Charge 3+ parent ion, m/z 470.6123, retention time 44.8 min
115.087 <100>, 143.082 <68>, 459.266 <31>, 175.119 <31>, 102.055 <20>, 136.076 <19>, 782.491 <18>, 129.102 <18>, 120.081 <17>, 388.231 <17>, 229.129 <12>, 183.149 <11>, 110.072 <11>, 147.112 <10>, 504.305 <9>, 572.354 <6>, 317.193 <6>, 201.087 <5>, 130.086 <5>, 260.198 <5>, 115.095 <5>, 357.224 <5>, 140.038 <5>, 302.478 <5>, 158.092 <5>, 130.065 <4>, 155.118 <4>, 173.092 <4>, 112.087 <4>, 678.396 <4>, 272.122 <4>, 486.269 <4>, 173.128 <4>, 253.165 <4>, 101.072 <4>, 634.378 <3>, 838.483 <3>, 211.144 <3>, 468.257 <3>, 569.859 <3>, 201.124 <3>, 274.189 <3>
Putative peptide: AAESLRPIIAAAAR - firm, 99%
Elemental formula: C61H108N20O18
Precursor mass error: +0.0 ppm
Share of listed intensity explained: 73%
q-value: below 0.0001
Observed mass: 1408.815 Da
Identified fragments:
102.055 imm. E
112.087 imm. R-NH3
115.087 a2
143.082 b2
158.092 y1-NH3
173.092 internal AE-CO
173.128 internal SL-CO
175.119 y1
183.149 internal PI-CO
201.087 internal AE
201.124 internal SL
211.144 internal PI
229.129 y2-NH3
272.122 b3
317.193 y3
357.224 internal SLR
388.231 y4
459.266 y5
486.269 internal ESLR
569.859 y11++
572.354 y6
634.378 y12++
782.491 y8
838.483 b8

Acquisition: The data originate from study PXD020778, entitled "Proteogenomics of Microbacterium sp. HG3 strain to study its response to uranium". Species of origin: Microbacterium sp. Experimental condition: strain: HG3. Proteolysis: trypsin. Measurements were performed with Q Exactive HF as the instrument.